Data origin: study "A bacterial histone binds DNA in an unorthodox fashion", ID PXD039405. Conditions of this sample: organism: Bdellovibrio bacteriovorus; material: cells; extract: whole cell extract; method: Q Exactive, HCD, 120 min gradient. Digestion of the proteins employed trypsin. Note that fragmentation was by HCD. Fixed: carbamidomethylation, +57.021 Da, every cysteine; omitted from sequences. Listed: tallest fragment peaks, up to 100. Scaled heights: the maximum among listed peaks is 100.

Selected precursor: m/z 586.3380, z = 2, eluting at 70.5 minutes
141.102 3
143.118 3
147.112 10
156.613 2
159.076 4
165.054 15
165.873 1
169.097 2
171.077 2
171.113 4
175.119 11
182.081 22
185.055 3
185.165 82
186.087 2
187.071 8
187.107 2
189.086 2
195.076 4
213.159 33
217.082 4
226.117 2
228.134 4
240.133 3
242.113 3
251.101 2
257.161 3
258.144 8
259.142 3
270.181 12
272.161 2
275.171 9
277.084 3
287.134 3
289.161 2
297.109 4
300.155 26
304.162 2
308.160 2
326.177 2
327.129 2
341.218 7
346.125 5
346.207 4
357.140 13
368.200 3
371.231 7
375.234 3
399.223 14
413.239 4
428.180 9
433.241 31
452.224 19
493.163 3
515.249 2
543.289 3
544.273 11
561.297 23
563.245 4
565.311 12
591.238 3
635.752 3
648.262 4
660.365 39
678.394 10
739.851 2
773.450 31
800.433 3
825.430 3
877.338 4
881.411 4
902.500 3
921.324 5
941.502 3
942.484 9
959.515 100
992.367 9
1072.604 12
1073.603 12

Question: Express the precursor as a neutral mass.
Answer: It comes to 1170.661 Da, via (m/z − 1.00728) × 2.

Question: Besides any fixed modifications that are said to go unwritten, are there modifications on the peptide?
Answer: No, there is none to report.

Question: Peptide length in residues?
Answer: The peptide has 11 residues.

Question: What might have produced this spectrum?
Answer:
  VLGEIVQSAQK (0.99)

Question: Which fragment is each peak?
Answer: {"y9": 959.515, "a2": 185.165, "y6": 660.365, "b2": 213.159, "y7": 773.450, "y4": 433.241, "internal LGE": 300.155, "y5": 561.297, "b4": 399.223, "b3": 270.181, "y10 M+1": 1073.603, "y10": 1072.604, "y5-NH3": 544.273, "y1": 147.112, "y2": 275.171, "y9-NH3": 942.484, "y2-NH3": 258.144, "internal GE": 187.071, "a4": 371.231, "internal IVQ": 341.218, "internal LG": 171.113, "y3": 346.207, "internal LGEI": 413.239, "internal VQ": 228.134, "internal SA": 159.076, "y8": 902.500, "y2-H2O": 257.161, "internal LG-CO": 143.118, "internal QSA": 287.134, "y9-H2O": 941.502, "y5-H2O": 543.289}
Probably mixed in: APGSDYGNDDY (2+, m/z 587.22): b2 169.097, y1 182.081, b3 226.117, y2 297.109, b5 428.180, b6 591.238, b7 648.262